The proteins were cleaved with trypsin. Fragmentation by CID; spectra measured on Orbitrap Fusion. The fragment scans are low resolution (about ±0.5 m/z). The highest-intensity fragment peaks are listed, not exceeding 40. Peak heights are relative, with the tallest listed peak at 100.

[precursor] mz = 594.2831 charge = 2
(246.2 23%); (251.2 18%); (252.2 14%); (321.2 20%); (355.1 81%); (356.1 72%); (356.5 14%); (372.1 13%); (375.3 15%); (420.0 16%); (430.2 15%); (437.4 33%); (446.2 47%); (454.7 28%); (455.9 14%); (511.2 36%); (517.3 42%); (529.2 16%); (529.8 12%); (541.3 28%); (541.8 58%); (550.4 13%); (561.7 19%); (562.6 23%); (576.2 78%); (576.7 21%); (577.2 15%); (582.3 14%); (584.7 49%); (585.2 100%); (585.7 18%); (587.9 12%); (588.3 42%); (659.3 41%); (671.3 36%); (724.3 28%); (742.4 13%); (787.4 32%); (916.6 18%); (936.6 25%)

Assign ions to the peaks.
* 246.2 = y2+
* 375.3 = y3+
* 430.2 = a5+
* 446.2 = y4+
* 511.2 = b6-H2O+
* 517.3 = y5+
* 529.2 = b6+
* 529.8 = y12++
* 582.3 = b7-H2O+
* 585.2 = prec-H2O++
* 588.3 = y6+
* 659.3 = y7+
* 671.3 = b8+
* 724.3 = b9-H2O+
* 742.4 = b9+
* 787.4 = y9+
* 916.6 = y10+

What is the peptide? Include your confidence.
EAAEGAAAAAEAR (confidence 99%)